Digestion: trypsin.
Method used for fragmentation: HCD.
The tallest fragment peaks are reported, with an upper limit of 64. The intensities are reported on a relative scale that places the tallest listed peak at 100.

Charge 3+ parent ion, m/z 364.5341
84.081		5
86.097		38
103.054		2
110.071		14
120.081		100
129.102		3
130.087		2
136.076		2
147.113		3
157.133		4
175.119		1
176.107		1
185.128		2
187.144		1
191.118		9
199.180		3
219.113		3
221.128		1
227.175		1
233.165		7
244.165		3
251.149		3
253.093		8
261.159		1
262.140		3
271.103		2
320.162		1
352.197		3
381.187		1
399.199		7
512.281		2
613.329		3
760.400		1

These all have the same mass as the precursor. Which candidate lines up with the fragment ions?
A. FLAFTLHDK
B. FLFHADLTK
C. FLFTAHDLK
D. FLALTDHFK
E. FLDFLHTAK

Candidate A. Ion matches (b and y): 7 for A, 2 for B, 3 for C, 3 for D and 2 for E.

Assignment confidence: 99%
Peak assignments:
mz,ion
84.081,K-NH3 immonium
86.097,L/I immonium
110.071,H immonium
120.081,F immonium
129.102,y1-H2O
130.087,y1-NH3
147.113,y1
157.133,internal LA-CO
185.128,internal LA
191.118,internal AF-CO
219.113,internal AF
233.165,a2
251.149,internal LH
253.093,internal HD
261.159,b2
262.140,y2
320.162,internal AFT
352.197,internal TLH
381.187,y3-H2O
399.199,y3
512.281,y4
613.329,y5
760.400,y6